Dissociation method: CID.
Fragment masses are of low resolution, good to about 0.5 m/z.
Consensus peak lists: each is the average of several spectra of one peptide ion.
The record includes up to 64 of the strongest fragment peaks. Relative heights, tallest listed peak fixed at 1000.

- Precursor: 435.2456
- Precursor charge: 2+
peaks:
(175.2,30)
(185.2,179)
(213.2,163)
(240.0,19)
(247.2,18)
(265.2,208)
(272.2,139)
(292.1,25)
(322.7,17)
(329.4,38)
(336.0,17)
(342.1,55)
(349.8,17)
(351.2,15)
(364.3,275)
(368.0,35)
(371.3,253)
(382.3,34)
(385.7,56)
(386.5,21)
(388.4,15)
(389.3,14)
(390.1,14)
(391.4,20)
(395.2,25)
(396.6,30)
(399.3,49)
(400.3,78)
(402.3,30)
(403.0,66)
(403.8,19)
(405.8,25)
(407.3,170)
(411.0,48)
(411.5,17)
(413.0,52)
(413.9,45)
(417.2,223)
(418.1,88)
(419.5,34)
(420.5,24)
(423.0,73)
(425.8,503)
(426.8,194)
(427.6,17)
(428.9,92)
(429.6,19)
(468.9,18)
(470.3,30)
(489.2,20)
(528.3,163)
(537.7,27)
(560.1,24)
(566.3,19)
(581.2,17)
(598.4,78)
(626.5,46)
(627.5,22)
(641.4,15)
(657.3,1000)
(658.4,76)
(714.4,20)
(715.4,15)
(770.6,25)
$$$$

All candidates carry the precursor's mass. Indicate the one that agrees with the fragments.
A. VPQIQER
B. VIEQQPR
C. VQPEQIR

B, i.e. VIEQQPR. How many b and y ions match? 4 for A, 12 for B and 3 for C.

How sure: 99%
Matched peaks: 657.3 is y5+, 425.8 is precursor-H2O++, 185.2 is a2+, 213.2 is b2+, 528.3 is y4+, 272.2 is y2+, 400.3 is y3+, 598.4 is b5+, 658.4 is y5+ isotope, 385.7 is y6++, 382.3 is y3-H2O+, 175.2 is y1+, 470.3 is b4+